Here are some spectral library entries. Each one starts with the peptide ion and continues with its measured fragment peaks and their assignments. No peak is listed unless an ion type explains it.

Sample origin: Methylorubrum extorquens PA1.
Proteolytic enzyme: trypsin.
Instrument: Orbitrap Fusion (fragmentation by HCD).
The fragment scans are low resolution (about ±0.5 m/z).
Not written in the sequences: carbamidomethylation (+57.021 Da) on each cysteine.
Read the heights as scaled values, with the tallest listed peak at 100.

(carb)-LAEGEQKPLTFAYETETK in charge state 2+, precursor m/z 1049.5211
(129.2 21) a1 or y1-18
(147.2 7) y1
(157.2 6) b1
(228.2 11) b2
(230.1 6) y2-18
(248.1 24) y2
(340.1 10) b3-17
(357.1 9) b3
(377.1 7) y3
(414.2 10) b4
(478.2 12) y4
(515.2 5) a5
(525.2 5) b5-18
(543.2 7) b5
(589.4 5) y5-18
(643.3 6) a6
(770.3 15) y6
(972.0 34) y17^2
(988.5 5) y8
(1041.3 100) precursor-17^2
(1299.8 42) y11
(1300.7 64) a12
(1427.8 9) y12
How sure: fairly confident

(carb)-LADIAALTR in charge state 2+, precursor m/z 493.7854
(129.2 59) a1
(157.2 66) b1
(175.2 10) y1
(228.1 16) b2
(259.1 5) y2-17
(276.1 9) y2
(315.1 3) a3
(343.1 40) b3
(389.3 13) y3
(390.3 2) y3 iso1
(456.1 9) b4
(460.3 35) y4
(461.2 8) y4 iso1
(527.3 6) b5
(531.3 100) y5
(532.3 14) y5 iso1
(644.4 35) y6
(645.5 7) y6 iso1
(759.5 39) y7
(760.5 11) y7 iso1
(830.5 34) y8
(831.5 9) y8 iso1
How sure: fairly confident